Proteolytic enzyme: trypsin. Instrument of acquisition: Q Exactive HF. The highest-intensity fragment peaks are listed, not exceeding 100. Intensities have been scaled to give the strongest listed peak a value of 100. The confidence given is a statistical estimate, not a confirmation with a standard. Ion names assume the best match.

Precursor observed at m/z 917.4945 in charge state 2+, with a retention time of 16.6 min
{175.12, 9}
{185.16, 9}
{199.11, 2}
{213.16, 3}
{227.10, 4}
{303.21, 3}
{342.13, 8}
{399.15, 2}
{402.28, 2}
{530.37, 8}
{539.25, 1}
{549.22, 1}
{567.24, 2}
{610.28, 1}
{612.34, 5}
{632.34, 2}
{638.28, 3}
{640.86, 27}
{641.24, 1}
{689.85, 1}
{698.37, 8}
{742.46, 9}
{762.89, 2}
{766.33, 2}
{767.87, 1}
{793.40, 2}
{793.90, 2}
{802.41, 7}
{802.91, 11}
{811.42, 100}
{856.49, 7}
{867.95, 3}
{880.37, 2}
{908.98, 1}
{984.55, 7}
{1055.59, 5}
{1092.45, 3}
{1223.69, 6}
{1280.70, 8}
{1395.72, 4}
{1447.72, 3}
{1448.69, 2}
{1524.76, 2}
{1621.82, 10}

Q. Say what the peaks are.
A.
- y1 +R, 175.12
- y2 +K, 303.21
- y3 +V, 402.28
- y4 +K, 530.37
- y6 +PD, 742.46
- y7 +N, 856.49
- y8 +Q, 984.55
- y9 +A, 1055.59
- y11 +PA, 1223.69
- y11 2+, 612.34
- y12 +G, 1280.70
- y12 2+, 640.86
- y13 +D, 1395.72
- y13 2+, 698.37
- y14 +E, 1524.76
- y14 2+, 762.89
- y15 +P, 1621.82
- y15 2+, 811.42
- y16 2+ +I, 867.95
- b2 +VI, 213.16
- y12-NH3 2+, 632.34
- y13-NH3 2+, 689.85
- y15-H2O 2+, 802.41
- y15-NH3 2+, 802.91
- a2, 185.16
- p-NH3 2+, 908.98
- internal-PE-CO, 199.11
- internal-PE, 227.10
- internal-PED, 342.13
- internal-PEDG, 399.15
- internal-PEDGPA, 567.24

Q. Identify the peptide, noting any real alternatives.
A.
  VIPEDGPAAQNPDKVKR	99%